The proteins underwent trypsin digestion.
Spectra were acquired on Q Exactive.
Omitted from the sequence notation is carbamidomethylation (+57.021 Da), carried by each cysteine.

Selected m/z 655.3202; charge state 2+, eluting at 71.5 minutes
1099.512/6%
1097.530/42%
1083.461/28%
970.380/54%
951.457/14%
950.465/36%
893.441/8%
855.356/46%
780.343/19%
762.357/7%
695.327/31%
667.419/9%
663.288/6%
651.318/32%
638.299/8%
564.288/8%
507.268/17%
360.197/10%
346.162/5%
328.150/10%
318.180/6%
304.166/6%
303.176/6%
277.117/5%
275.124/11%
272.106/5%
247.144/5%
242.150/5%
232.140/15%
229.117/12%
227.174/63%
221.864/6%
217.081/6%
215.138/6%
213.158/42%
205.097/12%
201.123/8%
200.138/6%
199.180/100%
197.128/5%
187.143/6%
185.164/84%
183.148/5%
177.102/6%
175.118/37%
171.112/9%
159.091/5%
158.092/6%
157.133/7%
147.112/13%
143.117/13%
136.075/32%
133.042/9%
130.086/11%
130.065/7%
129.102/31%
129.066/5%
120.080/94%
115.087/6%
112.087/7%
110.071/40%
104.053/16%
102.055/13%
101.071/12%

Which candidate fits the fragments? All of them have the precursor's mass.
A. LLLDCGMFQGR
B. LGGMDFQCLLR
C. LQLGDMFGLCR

Answer: A
Count the b and y ions that match: 10 for A, 3 for B and 2 for C.

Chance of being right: 99%
Marked peaks:
| m/z | ion |
|---|---|
| 175.118 | y1 +R |
| 232.140 | y2 +G |
| 360.197 | y3 +Q |
| 507.268 | y4 +F |
| 638.299 | y5 +M |
| 695.327 | y6 +G |
| 855.356 | y7 +C |
| 970.380 | y8 +D |
| 1083.461 | y9 +L |
| 227.174 | b2 +LL |
| 158.092 | y1-NH3 |
| 199.180 | a2 |
| 201.123 | LD-CO internal |
| 229.117 | LD internal |
| 101.071 | Q immonium |
| 104.053 | M immonium |
| 112.087 | R-NH3 immonium |
| 120.080 | F immonium |
| 133.042 | C(cam) immonium |
Apparently also in the isolation window: IVFGLESFNQR, 2+, precursor 655.35. Ions: b2 213.158, y2 303.176, y4 564.288, y5 651.318, y7 893.441, y8 950.465, y9 1097.530